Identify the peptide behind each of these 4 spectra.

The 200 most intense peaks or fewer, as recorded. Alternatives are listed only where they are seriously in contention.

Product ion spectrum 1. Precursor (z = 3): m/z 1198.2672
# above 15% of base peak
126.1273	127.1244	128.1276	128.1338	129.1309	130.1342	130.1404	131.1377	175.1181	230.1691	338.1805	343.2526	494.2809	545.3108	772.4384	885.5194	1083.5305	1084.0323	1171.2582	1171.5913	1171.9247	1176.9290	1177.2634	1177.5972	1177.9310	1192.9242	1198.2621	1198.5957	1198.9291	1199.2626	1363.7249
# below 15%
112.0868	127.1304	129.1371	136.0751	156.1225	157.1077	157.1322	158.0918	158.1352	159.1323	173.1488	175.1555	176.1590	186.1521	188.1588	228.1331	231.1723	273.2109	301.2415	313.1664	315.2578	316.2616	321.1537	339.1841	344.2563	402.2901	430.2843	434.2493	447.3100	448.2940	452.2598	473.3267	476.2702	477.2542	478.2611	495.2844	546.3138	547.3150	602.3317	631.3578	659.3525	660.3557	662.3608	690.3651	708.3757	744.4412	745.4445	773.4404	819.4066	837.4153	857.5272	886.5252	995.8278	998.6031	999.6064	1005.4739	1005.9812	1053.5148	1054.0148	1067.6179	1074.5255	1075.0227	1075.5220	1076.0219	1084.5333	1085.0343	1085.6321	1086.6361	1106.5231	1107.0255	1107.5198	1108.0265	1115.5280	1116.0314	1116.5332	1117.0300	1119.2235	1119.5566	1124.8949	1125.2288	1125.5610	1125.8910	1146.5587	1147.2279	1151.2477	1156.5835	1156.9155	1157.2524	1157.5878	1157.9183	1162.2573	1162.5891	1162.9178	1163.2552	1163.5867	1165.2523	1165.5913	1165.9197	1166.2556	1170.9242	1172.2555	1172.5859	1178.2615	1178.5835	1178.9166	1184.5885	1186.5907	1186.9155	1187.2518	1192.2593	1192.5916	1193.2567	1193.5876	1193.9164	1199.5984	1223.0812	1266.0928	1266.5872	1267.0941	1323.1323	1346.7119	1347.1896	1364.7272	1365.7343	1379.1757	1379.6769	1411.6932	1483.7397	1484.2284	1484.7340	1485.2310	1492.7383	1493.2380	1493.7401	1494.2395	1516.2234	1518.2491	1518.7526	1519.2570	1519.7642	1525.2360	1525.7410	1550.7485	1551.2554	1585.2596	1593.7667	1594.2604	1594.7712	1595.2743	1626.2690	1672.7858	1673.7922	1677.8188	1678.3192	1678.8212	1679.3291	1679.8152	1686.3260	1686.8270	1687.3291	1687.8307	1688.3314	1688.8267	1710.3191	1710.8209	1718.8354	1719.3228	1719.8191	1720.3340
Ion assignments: 1177.2634 is prec-64(3+)+i; 1177.5972 is prec-64(3+)+2i; 1177.9310 is prec-64(3+)+3i; 230.1691 is tag ion; 545.3108 is b3; 1198.9291 is prec(3+)+2i; 1176.9290 is prec-64(3+); 128.1338 is reporter; 1198.5957 is prec(3+)+i; 127.1244 is reporter; 494.2809 is y3; 128.1276 is reporter; 126.1273 is reporter; 1084.0323 is y16-64(2+)+i; 1199.2626 is prec(3+)+3i; 1083.5305 is y16-64(2+); 131.1377 is reporter; 129.1309 is reporter; 1363.7249 is b11; 130.1342 is reporter; 772.4384 is b6; 885.5194 is b7; 130.1404 is reporter; 343.2526 is b1; 1192.9242 is prec-17(3+)+i; 175.1181 is y1; 1198.2621 is prec(3+); 338.1805 is y2; 1193.2567 is prec-17(3+)+2i; 315.2578 is a1; 129.1371 is reporter; 1084.5333 is y16-64(2+)+2i; 1493.2380 is b23(2+)+i; 1364.7272 is b11+i; 659.3525 is b5; 1192.5916 is prec-17(3+); 1493.7401 is b23(2+)+2i; 1116.0314 is y16(2+)+i; 998.6031 is b8; 546.3138 is b3+i; 430.2843 is b2; 495.2844 is y3+i; 477.2542 is y3-17; 744.4412 is a6; 773.4404 is b6+i; 1193.5876 is prec-17(3+)+3i; 886.5252 is b7+i; 136.0751 is imm. Y; 1116.5332 is y16(2+)+2i; 1115.5280 is y16(2+); 1484.2284 is b23-17(2+); 1492.7383 is b23(2+); 602.3317 is b4; 999.6064 is b8+i; 1365.7343 is b11+2i; 1192.2593 is prec-18(3+); 1085.0343 is y16-64(2+)+3i; 231.1723 is tag ion+i; 1494.2395 is b23(2+)+3i; 1085.6321 is b9; 1484.7340 is b23-17(2+)+i; 660.3557 is b5+i; 690.3651 is y5-18; 1107.0255 is y16-17(2+); 745.4445 is a6+i; 339.1841 is y2+i; 127.1304 is reporter; 344.2563 is b1+i; 1117.0300 is y16(2+)+3i; 228.1331 is int(GGL); 837.4153 is y6; 402.2901 is a2; 476.2702 is y3-18; 112.0868 is imm. R-17; 1107.5198 is y16-17(2+)+i; 157.1077 is y1-18; 1483.7397 is b23-18(2+); 478.2611 is y3-17+i; 857.5272 is a7; 316.2616 is a1+i; 1086.6361 is b9+i; 1108.0265 is y16-17(2+)+2i; 819.4066 is y6-18; 1067.6179 is b9-18; 708.3757 is y5; 1516.2234 is y24-17(2+); 158.0918 is y1-17; 1106.5231 is y16-18(2+); 662.3608 is y8(2+); 1485.2310 is b23-17(2+)+2i; 321.1537 is y2-17; 547.3150 is b3+2i; 631.3578 is a5
Ranked matches:
* (+229.16)-LSDGGLLLSYDGSSYTTYM(+15.99)K(+229.16)EEVDRYR: very high, 99%
Modified residues: a TMT 6/10/11-plex tag on the N-terminus, oxidation on M19 and a TMT 6/10/11-plex tag on K20
Cleavages seen: 17 of 26
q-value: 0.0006
Neutral mass: 3591.780 Da

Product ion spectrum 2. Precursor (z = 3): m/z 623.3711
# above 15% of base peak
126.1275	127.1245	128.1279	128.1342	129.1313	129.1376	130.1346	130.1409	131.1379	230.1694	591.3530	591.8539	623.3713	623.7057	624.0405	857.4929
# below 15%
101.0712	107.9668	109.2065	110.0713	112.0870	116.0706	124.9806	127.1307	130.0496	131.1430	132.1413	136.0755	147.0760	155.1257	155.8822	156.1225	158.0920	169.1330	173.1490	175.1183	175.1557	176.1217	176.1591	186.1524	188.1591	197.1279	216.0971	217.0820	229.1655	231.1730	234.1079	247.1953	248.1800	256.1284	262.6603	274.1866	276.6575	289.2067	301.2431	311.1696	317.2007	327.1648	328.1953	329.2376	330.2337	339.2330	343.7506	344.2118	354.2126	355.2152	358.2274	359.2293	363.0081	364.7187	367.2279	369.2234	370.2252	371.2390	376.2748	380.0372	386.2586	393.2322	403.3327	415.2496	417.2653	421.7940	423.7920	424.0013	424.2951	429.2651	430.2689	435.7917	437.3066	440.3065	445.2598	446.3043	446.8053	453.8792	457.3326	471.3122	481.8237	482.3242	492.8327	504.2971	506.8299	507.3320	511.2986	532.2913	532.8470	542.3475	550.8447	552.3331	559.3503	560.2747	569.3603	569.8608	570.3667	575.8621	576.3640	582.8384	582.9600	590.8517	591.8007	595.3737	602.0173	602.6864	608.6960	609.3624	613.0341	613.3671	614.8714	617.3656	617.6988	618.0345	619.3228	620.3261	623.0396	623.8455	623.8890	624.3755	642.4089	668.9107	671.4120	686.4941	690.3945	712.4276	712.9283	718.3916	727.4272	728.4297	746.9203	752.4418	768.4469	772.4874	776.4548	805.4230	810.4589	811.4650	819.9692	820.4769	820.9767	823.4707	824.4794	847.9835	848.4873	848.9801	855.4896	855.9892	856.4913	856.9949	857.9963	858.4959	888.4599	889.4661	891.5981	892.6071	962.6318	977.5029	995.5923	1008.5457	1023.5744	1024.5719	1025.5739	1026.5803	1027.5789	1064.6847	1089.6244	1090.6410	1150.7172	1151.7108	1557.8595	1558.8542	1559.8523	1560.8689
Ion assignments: 623.3713 is prec(3+); 623.7057 is prec(3+)+i; 126.1275 is reporter; 127.1245 is reporter; 230.1694 is tag ion; 624.0405 is prec(3+)+2i; 128.1279 is reporter; 128.1342 is reporter; 131.1379 is reporter; 129.1376 is reporter; 129.1313 is reporter; 130.1409 is reporter; 130.1346 is reporter; 127.1307 is reporter; 617.6988 is prec-17(3+); 376.2748 is y1; 317.2007 is b1; 619.3228 is b4; 617.3656 is prec-18(3+); 718.3916 is b5; 624.3755 is prec(3+)+3i; 445.2598 is b2; 446.3043 is y4(2+); 891.5981 is y4; 231.1730 is tag ion+i; 481.8237 is y5(2+); 289.2067 is a1; 575.8621 is y7(2+); 668.9107 is y9(2+); 532.2913 is b3; 712.4276 is y10(2+); 101.0712 is imm. Q; 690.3945 is a5; 712.9283 is y10(2+)+i; 618.0345 is prec-17(3+)+i; 1150.7172 is y7; 962.6318 is y5; 504.2971 is a3; 776.4548 is y11(2+); 805.4230 is b6; 446.8053 is y4(2+)+i; 746.9203 is b11(2+); 620.3261 is b4+i; 977.5029 is b8; 482.3242 is y5(2+)+i; 131.1430 is reporter; 888.4599 is b7-18; 576.3640 is y7(2+)+i; 417.2653 is a2; 1151.7108 is y7+i; 892.6071 is y4+i; 889.4661 is b7-18+i; 132.1413 is reporter+i
Ranked matches:
* (+229.16)-SQSSVSTAGTK(+229.16)K(+229.16): high, 90%
Modified residues: a TMT 6/10/11-plex tag on the N-terminus, a TMT 6/10/11-plex tag on K11 and a TMT 6/10/11-plex tag on K12
Cleavages seen: 9 of 11
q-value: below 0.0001
Neutral mass: 1867.091 Da

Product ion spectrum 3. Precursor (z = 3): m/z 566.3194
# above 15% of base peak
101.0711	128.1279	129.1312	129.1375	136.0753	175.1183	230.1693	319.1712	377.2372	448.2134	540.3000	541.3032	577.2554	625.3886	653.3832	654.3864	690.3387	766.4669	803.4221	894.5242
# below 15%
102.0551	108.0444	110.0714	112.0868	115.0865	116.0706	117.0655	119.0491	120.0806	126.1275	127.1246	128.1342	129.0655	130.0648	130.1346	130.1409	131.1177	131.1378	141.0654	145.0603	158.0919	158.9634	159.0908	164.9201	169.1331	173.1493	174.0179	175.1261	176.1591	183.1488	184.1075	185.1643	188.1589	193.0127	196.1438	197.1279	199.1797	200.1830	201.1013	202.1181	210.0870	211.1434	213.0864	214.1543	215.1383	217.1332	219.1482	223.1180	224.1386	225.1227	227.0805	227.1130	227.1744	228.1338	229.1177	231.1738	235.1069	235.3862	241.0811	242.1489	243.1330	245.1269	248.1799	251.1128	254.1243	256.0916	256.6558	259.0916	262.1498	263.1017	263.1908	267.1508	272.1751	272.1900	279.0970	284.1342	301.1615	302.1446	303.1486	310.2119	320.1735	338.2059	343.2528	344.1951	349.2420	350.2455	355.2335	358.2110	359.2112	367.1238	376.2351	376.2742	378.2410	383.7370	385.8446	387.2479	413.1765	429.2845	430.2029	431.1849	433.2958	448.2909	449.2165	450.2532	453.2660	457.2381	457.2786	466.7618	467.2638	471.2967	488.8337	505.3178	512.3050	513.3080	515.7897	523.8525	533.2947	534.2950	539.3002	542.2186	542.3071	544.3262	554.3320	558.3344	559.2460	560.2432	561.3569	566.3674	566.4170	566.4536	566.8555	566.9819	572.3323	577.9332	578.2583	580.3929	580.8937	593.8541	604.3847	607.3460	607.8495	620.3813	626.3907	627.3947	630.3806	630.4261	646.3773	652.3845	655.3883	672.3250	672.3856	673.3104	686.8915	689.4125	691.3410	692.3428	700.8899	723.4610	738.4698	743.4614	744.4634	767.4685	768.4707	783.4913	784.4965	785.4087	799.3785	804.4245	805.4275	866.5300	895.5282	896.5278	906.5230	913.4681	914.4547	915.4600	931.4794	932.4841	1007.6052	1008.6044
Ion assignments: 653.3832 is b3; 540.3000 is b2; 577.2554 is y5; 690.3387 is y6; 766.4669 is b4; 654.3864 is b3+i; 319.1712 is y3; 377.2372 is b1; 448.2134 is y4; 136.0753 is imm. Y; 803.4221 is y7; 230.1693 is tag ion; 541.3032 is b2+i; 894.5242 is b5; 101.0711 is imm. Q; 175.1183 is y1; 128.1279 is reporter; 625.3886 is a3; 129.1312 is reporter; 129.1375 is reporter; 131.1378 is reporter; 767.4685 is b4+i; 130.1409 is reporter; 158.0919 is y1-17; 120.0806 is imm. F; 512.3050 is a2; 691.3410 is y6+i; 895.5282 is b5+i; 215.1383 is int(LE-28); 243.1330 is int(LE); 578.2583 is y5+i; 559.2460 is y5-18; 931.4794 is y8; 242.1489 is int(IQ); 349.2420 is a1; 804.4245 is y7+i; 199.1797 is int(II-28); 126.1275 is reporter; 302.1446 is y3-17; 914.4547 is y8-17; 128.1342 is reporter; 127.1246 is reporter; 130.1346 is reporter; 227.1744 is int(II); 378.2410 is b1+i; 241.0811 is int(EE-18); 430.2029 is y4-18; 214.1543 is int(IQ-28); 449.2165 is y4+i; 626.3907 is a3+i; 112.0868 is imm. R-17; 932.4841 is y8+i; 259.0916 is int(EE); 262.1498 is y2; 431.1849 is y4-17; 915.4600 is y8-17+i; 655.3883 is b3+2i; 320.1735 is y3+i; 225.1227 is int(LE-18); 102.0551 is imm. E; 145.0603 is int(GS); 738.4698 is a4; 1007.6052 is b6; 542.3071 is b2+2i; 768.4707 is b4+2i; 896.5278 is b5+2i; 692.3428 is y6+2i; 513.3080 is a2+i; 457.2381 is y8-18(2+); 805.4275 is y7+2i; 355.2335 is int(IIQ); 866.5300 is a5; 301.1615 is y3-18; 117.0655 is int(GS-28); 913.4681 is y8-18; 672.3250 is y6-18; 627.3947 is a3+2i; 303.1486 is y3-17+i; 350.2455 is a1+i; 200.1830 is int(II-28)+i; 231.1738 is tag ion+i; 1008.6044 is b6+i; 785.4087 is y7-18; 673.3104 is y6-17
Ranked matches:
* (+229.16)-FYIIQLLEEGSR: very high, 99%
Modified residues: a TMT 6/10/11-plex tag on the N-terminus
Cleavages seen: 11 of 11
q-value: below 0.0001
Neutral mass: 1695.936 Da

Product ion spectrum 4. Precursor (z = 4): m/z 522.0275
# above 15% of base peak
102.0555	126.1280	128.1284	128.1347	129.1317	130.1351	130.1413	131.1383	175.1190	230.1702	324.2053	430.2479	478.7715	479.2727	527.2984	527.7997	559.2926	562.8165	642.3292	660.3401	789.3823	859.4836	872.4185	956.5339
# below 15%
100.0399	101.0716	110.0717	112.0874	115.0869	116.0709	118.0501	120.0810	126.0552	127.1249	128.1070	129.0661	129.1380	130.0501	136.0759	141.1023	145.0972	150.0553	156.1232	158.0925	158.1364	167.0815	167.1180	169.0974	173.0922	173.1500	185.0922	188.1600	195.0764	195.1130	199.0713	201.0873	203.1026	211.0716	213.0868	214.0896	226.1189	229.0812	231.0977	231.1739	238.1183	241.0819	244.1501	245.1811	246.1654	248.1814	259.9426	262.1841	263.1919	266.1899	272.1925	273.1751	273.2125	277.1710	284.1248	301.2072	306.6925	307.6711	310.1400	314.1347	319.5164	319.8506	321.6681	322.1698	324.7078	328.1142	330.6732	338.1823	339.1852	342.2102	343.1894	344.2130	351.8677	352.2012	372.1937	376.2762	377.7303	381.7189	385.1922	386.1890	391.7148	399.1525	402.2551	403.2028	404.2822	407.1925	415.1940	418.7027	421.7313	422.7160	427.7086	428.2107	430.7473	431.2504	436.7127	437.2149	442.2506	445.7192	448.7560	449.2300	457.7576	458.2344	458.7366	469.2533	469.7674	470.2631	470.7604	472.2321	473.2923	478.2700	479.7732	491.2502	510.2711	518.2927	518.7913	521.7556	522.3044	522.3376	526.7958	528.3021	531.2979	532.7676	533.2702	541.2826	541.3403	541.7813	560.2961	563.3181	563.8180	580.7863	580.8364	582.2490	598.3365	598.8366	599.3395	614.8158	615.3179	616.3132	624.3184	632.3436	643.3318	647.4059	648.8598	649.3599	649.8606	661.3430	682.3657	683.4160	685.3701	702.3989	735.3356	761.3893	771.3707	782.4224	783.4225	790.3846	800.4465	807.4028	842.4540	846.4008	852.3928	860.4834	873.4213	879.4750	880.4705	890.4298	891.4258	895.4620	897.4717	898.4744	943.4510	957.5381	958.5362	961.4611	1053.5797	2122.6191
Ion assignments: 527.2984 is y7(2+); 478.7715 is y6(2+); 430.2479 is b2; 559.2926 is b3; 527.7997 is y7(2+)+i; 175.1190 is y1; 230.1702 is tag ion; 660.3401 is b4; 102.0555 is imm. E; 479.2727 is y6(2+)+i; 789.3823 is b5; 642.3292 is b4-18; 562.8165 is y8(2+); 324.2053 is y3(2+); 131.1383 is reporter; 872.4185 is b6-18; 128.1347 is reporter; 130.1413 is reporter; 130.1351 is reporter; 129.1317 is reporter; 956.5339 is y6; 126.1280 is reporter; 128.1284 is reporter; 859.4836 is y5; 127.1249 is reporter; 351.8677 is y7(3+); 301.2072 is b1; 213.0868 is int(PD); 528.3021 is y7(2+)+2i; 598.3365 is y9(2+); 531.2979 is a3; 129.1380 is reporter; 563.3181 is y8(2+)+i; 518.2927 is y7-18(2+); 560.2961 is b3+i; 661.3430 is b4+i; 173.0922 is int(TA); 648.8598 is y10(2+); 145.0972 is int(TA-28); 141.1023 is int(AP-28); 319.5164 is y6(3+); 790.3846 is b5+i; 469.7674 is y6-18(2+); 518.7913 is y7-18(2+)+i; 782.4224 is int(PPDK(+229.16)D); 470.2631 is y6-17(2+); 957.5381 is y6+i; 890.4298 is b6; 541.2826 is b3-18; 643.3318 is b4-18+i; 761.3893 is a5; 647.4059 is y3; 324.7078 is y3(2+)+i; 402.2551 is a2; 381.7189 is y4(2+); 879.4750 is int(PPPDK(+229.16)D); 479.7732 is y6(2+)+2i; 873.4213 is b6-18+i; 195.1130 is int(PP); 273.2125 is a1; 598.8366 is y9(2+)+i; 185.0922 is int(PD-28); 860.4834 is y5+i; 649.3599 is y10(2+)+i; 431.2504 is b2+i; 563.8180 is y8(2+)+2i; 231.0977 is int(ET); 169.0974 is int(AP); 632.3436 is a4; 319.8506 is y6(3+)+i; 231.1739 is tag ion+i; 685.3701 is int(PDK(+229.16)D); 783.4225 is int(PPDK(+229.16)D)+i; 158.0925 is y1-17; 421.7313 is y5-17(2+); 167.1180 is int(PP-28); 961.4611 is b7; 891.4258 is b6+i; 649.8606 is y10(2+)+2i; 203.1026 is int(ET-28); 470.7604 is y6-17(2+)+i; 599.3395 is y9(2+)+2i; 771.3707 is b5-18; 1053.5797 is y7; 880.4705 is int(PPPDK(+229.16)D)+i; 842.4540 is y5-17; 310.1400 is int(PPD); 473.2923 is int(DK(+229.16)); 112.0874 is imm. R-17; 958.5362 is y6+2i; 352.2012 is y7(3+)+i; 407.1925 is int(PPPD); 214.0896 is int(PD)+i; 943.4510 is b7-18
Ranked matches:
* (+229.16)-AEETETAAPPPDK(+229.16)DR: very high, 99%
Modified residues: a TMT 6/10/11-plex tag on the N-terminus and a TMT 6/10/11-plex tag on K13
Cleavages seen: 13 of 14
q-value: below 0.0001
Neutral mass: 2084.081 Da

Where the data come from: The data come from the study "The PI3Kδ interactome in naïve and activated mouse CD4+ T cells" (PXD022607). Organism: Mus musculus. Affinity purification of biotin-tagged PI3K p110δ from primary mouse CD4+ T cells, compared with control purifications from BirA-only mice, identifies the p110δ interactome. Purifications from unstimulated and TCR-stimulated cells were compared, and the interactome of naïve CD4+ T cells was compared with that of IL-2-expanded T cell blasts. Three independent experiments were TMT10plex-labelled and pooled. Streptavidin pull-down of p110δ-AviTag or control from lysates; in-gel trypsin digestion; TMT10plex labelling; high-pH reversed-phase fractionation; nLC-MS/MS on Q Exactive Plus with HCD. The sample: material: CD4+ T cell blasts; extract: streptavidin affinity purification; mixed: p110δ-AviTag vs control pull-down, unstimulated vs TCR-stimulated. The peptides come from proteins digested with trypsin. For these measurements the instrument was Q Exactive Plus and fragmentation was done by HCD.